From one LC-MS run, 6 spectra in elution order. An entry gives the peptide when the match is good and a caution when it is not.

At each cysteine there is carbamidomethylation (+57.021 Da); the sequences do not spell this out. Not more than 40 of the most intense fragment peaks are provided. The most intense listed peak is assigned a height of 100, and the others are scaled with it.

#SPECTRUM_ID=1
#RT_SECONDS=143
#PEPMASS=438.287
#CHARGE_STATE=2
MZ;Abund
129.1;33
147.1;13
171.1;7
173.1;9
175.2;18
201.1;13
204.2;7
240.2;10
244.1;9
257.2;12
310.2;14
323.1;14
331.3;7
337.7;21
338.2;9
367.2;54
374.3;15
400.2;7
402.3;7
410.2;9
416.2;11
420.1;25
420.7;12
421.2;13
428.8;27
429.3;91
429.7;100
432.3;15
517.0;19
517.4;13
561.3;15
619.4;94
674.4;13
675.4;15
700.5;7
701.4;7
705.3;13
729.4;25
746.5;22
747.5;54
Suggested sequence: KKPLYVK
Match confidence: 30%
Observed mass: 874.559 Da
Assignments:
y1-H2O 129.1
y1 147.1
b2-NH3 240.2
b2 257.2
y5(2+) 310.2
y6(2+) 374.3
parent-H2O(2+) 429.3
y5 619.4
b6 729.4
y6 747.5

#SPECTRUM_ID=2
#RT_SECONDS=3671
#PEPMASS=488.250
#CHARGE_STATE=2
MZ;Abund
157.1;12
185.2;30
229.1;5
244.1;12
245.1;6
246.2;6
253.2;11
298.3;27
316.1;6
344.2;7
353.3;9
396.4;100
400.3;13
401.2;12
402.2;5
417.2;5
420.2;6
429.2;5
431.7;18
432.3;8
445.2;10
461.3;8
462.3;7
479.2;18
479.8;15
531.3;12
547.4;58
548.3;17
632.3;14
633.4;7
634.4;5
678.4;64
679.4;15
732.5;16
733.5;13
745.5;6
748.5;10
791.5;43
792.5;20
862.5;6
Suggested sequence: DDLTGLDVK
Match confidence: 80%
Observed mass: 974.485 Da
Assignments:
a3 316.1
a4 417.2
b4 445.2
parent-H2O(2+) 479.2
y5 531.3
y6 632.3
y6+i 633.4
y7 745.5

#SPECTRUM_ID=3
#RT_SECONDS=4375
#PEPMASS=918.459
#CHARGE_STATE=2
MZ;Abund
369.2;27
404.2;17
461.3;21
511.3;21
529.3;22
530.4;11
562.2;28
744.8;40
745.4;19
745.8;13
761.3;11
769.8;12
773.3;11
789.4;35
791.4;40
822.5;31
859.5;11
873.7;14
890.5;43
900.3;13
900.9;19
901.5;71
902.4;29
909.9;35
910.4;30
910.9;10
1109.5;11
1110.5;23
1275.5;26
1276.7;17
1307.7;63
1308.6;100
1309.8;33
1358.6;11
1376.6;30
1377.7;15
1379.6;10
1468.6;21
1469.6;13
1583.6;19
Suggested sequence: no reliable match
Observed mass: 1834.903 Da

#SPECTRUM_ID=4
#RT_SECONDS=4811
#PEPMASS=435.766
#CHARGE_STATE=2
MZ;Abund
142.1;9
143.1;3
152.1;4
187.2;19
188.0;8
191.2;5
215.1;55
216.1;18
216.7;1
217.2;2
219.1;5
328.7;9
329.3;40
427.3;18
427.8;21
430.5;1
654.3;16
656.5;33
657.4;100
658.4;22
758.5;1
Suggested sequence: unassigned
Observed mass: 869.517 Da

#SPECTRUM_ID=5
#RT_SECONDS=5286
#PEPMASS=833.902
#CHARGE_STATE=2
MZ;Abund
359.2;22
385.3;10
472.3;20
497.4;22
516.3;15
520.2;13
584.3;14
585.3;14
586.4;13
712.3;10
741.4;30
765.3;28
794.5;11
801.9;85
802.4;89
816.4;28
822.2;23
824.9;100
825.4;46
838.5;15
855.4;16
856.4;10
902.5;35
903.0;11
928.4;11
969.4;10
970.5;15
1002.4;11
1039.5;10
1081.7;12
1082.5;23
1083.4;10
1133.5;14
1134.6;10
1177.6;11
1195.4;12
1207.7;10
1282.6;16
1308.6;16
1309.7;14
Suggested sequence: LM[+15.9949]SM[+15.9949]GFINPGAMPLR
Match confidence: 30%
Observed mass: 1665.789 Da
Assignments:
y3 385.3
y4 516.3
y7 741.4
b7-H2O 794.5
parent-H2O(2+) 824.9
y8-NH3 838.5
y8 855.4
y8+i 856.4
b11-H2O 1133.5
b11-H2O+i 1134.6
b12 1282.6

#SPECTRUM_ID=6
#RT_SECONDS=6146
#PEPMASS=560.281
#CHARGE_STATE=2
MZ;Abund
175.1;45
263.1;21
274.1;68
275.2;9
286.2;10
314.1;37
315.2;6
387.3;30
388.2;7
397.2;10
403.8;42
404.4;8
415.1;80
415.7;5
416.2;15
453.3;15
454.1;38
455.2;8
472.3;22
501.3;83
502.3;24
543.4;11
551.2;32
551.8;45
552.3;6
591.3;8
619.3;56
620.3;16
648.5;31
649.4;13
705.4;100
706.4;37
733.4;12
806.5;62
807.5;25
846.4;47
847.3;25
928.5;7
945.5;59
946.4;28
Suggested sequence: no peptide assigned
Observed mass: 1118.547 Da

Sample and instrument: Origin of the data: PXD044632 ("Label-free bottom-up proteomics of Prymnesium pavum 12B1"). Sample source (organism): Prymnesium parvum. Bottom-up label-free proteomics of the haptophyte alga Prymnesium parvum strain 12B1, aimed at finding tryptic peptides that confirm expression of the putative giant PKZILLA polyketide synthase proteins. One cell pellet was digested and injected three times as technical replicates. Conditions of this sample: strain: 12B1; material: lyophilized cell pellet; extract: tryptic peptides (urea/SDS lysate). Enzyme used for proteolysis: trypsin. The spectra come from Orbitrap Fusion, and fragmentation was by CID. Expect fragment mass errors of up to 0.5 m/z.